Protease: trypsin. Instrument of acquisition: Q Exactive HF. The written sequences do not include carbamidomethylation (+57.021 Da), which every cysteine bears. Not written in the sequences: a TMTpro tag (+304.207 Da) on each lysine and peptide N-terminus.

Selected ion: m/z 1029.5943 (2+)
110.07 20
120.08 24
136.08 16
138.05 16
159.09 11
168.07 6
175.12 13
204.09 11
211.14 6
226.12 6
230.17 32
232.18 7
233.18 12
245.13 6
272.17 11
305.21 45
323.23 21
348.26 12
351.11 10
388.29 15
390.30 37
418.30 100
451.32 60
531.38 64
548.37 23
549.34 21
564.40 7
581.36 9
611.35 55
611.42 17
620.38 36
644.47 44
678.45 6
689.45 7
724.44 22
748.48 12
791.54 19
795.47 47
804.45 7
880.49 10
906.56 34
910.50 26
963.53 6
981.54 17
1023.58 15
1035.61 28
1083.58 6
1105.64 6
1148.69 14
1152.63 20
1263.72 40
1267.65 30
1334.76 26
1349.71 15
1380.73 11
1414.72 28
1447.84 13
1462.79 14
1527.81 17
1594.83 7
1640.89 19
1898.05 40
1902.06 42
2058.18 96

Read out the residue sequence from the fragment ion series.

Precursor m/z = 1029.5943, charge = 2+, neutral mass = 2057.174 Da.

y series (read from the C-terminus; start 19.018, water plus a proton):
y1 451.32: +432.30 = K(+304.21)
y2 611.35: +160.03 = C(+57.02)
y3 724.44: +113.09 = L/I
y4 795.47: +71.03 = A
y5 910.50: +115.03 = D
y6 1023.58: +113.08 = L/I
y7 1152.63: +129.05 = E
y8 1267.65: +115.02 = D
y9 1414.72: +147.07 = F
y10 1527.81: +113.09 = L/I
y11 1640.89: +113.08 = L/I
MH+ minus the last y ion: 417.29 = L/I with the terminal +304.21

Series: b; read from: N-terminus; start: a proton (1.007):
b1 418.30: +417.29 = L/I with the terminal +304.21
b2 531.38: +113.08 = L/I
b3 644.47: +113.09 = L/I
b4 791.54: +147.07 = F
b5 906.56: +115.02 = D
b6 1035.61: +129.05 = E
b7 1148.69: +113.08 = L/I
b8 1263.72: +115.03 = D
b9 1334.76: +71.04 = A
b10 1447.84: +113.08 = L/I
Interval from the last b ion to the full peptide (MH+ less H2O): 592.33 = a mass that would fit C(+57.02) + K(+304.21)

The peptide assignment is IIIFDEIDAICK, for which the calculated mass is 2057.173 Da. These steps cannot tell L from I.

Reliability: very high, 99%
Peak identities: 451.32 [y1 +K] | 611.35 [y2 +C] | 724.44 [y3 +I] | 795.47 [y4 +A] | 910.50 [y5 +D] | 1023.58 [y6 +I] | 1152.63 [y7 +E] | 1267.65 [y8 +D] | 1414.72 [y9 +F] | 1527.81 [y10 +I] | 1640.89 [y11 +I] | 418.30 [b1 +I] | 531.38 [b2 +I] | 644.47 [b3 +I] | 791.54 [b4 +F] | 906.56 [b5 +D] | 1035.61 [b6 +E] | 1148.69 [b7 +I] | 1263.72 [b8 +D] | 1334.76 [b9 +A] | 1447.84 [b10 +I] | 390.30 [a1] | 2058.18 [parent] | 120.08 [immonium F] | 305.21 [tag ion]